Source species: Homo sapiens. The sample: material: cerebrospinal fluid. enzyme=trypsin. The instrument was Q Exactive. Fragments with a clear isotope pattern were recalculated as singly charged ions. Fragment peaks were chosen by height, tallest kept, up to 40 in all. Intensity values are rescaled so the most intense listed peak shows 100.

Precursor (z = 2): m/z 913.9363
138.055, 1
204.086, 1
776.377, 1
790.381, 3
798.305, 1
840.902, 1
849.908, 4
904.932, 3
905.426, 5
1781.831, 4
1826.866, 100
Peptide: GQSISVTSIRPC(+57.02)AAETQ plus a sodium ion in place of a proton (+21.982 Da), site not determined
Match confidence: 40%
Other contenders: none in contention
Observed mass: 1825.858 Da
Peak annotations: 1826.866 (p), 905.426 (p-NH3 2+), 790.381 (b15 2+), 904.932 (p-H2O 2+), 840.902 (b16 2+), 798.305 (y7)